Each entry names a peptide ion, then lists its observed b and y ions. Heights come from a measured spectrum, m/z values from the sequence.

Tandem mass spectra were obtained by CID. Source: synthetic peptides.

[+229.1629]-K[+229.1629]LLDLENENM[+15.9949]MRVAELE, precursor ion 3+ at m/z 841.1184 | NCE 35
350.760 4 b2^2+
407.302 9 b3^2+
464.815 100 b4^2+
521.357 13 b5^2+
585.879 30 b6^2+
587.428 9 b1
642.900 22 b7^2+
707.421 30 b8^2+
716.394 9 y6
764.443 22 b9^2+
813.596 52 b3
847.434 4 y7
903.481 4 b11^2+
928.623 9 b4
981.531 9 b12^2+
994.470 4 y8
1031.065 13 b13^2+
1066.584 30 b14^2+
1108.513 9 y9
1131.105 57 b15^2+
1170.750 4 b6
1187.647 13 b16^2+
1351.598 4 y11
1593.725 9 y13

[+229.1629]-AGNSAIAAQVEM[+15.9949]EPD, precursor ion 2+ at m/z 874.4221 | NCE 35
301.207 2 b1
358.229 2 b2
360.140 8 y3
472.272 5 b3
507.176 14 y4
559.304 5 b4
630.341 19 b5
636.218 25 y5
735.287 41 y6
743.425 95 b6
814.462 67 b7
863.345 20 y7
885.499 58 b8
934.382 29 y8
1005.419 49 y9
1013.558 82 b9
1112.626 84 b10
1118.503 12 y10
1189.541 3 y11
1241.669 34 b11
1276.573 3 y12
1388.704 23 b12
1447.637 4 y14
1517.747 100 b13

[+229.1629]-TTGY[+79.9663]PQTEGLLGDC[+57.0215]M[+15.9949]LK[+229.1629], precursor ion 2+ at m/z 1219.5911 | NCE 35
376.276 2 y1
432.266 1 b2
489.360 2 y2
732.317 16 b4
796.426 10 y4
911.453 2 y5
957.428 2 b6
968.474 8 y6
1081.558 4 y7
1187.518 100 b8
1244.540 1 b9
1251.664 7 y9
1357.624 3 b10
1380.706 2 y10
1470.708 5 b11
1481.754 2 y11
1527.729 1 b12
1642.756 15 b13
1706.865 9 y13

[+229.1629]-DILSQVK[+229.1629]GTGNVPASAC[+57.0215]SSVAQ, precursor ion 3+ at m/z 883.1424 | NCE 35
621.895 7 b7^2+
651.277 1 y6
700.929 6 b9^2+
729.440 1 b10^2+
786.456 6 b5
809.346 2 y8
835.996 100 b12^2+
920.041 8 b14^2+
963.557 3 b15^2+
977.436 33 y10
999.075 6 b16^2+
1079.091 3 b17^2+
1122.607 1 b18^2+
1166.123 2 b19^2+
1215.657 17 b20^2+
1251.175 8 b21^2+

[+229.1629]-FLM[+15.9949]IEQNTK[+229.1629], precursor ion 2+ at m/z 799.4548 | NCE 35
360.216 1 y4^2+
376.276 84 y1
377.239 90 b1
477.323 31 y2
490.323 90 b2
554.797 1 y7^2+
591.366 56 y3
611.339 4 y8^2+
637.358 53 b3
719.425 100 y4
750.442 46 b4
848.468 90 y5
879.485 63 b5
961.552 78 y6
1007.543 26 b6
1108.587 49 y7
1121.586 21 b7
1221.671 53 y8
1222.634 53 b8

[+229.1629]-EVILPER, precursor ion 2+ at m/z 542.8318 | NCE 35
175.119 29 y1
359.213 28 b1
401.214 13 y3
458.281 28 b2
514.298 13 y4
571.365 51 b3
627.382 19 y5
684.449 100 b4
726.451 34 y6
781.502 3 b5
910.545 61 b6

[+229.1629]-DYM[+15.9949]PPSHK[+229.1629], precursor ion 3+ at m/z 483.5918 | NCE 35
257.171 30 y2^2+
300.687 7 y3^2+
345.197 17 b1
349.213 13 y4^2+
376.276 50 y1
397.740 100 y5^2+
471.257 27 y6^2+
508.260 30 b2
513.335 37 y2
537.250 13 b7^2+
552.789 10 y7^2+
600.367 27 y3
655.296 63 b3
697.419 27 y4
794.472 13 y5
936.433 3 b6

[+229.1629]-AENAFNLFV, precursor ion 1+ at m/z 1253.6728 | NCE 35
430.250 5 b2
544.293 11 b3
615.330 14 b4
762.398 25 b5
876.441 60 b6
989.525 100 b7
1136.594 89 b8

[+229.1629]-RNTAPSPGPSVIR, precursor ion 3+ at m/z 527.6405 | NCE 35
175.119 23 y1
193.639 5 b1^2+
250.661 9 b2^2+
286.182 22 y5^2+
288.203 3 y2
301.185 26 b3^2+
314.692 20 y6^2+
336.703 33 b4^2+
363.219 93 y7^2+
385.230 30 b5^2+
386.271 3 b1
387.271 4 y3
406.735 11 y8^2+
428.746 85 b6^2+
455.261 17 y9^2+
474.303 10 y4
477.272 7 b7^2+
490.780 2 y10^2+
500.314 3 b2
505.783 34 b8^2+
554.309 4 b9^2+
571.356 47 y5
598.325 34 y12^2+
601.362 5 b3
628.378 61 y6
647.359 81 b11^2+
672.399 33 b4
703.901 63 b12^2+
725.430 100 y7
812.462 22 y8
856.484 24 b6
909.515 46 y9
980.552 6 y10
1010.558 2 b8
1081.600 3 y11

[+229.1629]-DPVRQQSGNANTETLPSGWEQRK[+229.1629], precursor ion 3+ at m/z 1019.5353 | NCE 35
345.197 23 b1
376.276 8 y1
608.835 38 y8^2+
660.435 8 y3
715.901 31 y10^2+
813.905 31 b13^2+
830.946 8 y12^2+
864.429 31 b14^2+
887.968 8 y13^2+
920.971 23 b15^2+
1052.535 8 y17^2+
1180.593 8 y19^2+
1216.664 100 y8
1282.670 8 b10
1329.748 8 y9
1341.165 8 b22^2+
1356.704 62 y22^2+
1430.795 8 y10

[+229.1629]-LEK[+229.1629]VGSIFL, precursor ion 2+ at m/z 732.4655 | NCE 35
279.170 2 y2
343.254 5 b1
464.815 10 b4^2+
472.297 9 b2
493.326 15 b5^2+
536.842 86 b6^2+
593.384 75 b7^2+
666.918 100 b8^2+
829.555 4 b3
928.623 4 b4
985.645 2 b5
992.634 9 y7
1072.677 3 b6
1121.677 9 y8
1185.761 3 b7

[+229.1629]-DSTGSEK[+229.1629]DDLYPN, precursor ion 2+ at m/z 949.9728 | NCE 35
345.197 2 b1
432.229 1 b2
582.319 1 b7^2+
590.298 2 b4
639.833 39 b8^2+
697.346 86 b9^2+
753.888 40 b10^2+
806.373 4 b6
835.420 100 b11^2+
883.946 4 b12^2+
1093.573 2 y7
1278.658 2 b8
1393.685 2 b9
1506.769 2 b10
1554.749 2 y12
1669.832 5 b11

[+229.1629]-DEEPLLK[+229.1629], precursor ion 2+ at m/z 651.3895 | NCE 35
345.197 28 b1
376.276 43 y1
414.773 4 y5^2+
474.240 36 b2
489.360 21 y2
602.444 15 y3
603.282 98 b3
699.497 100 y4
700.335 38 b4
813.419 23 b5
828.539 23 y5
926.503 30 b6
957.582 19 y6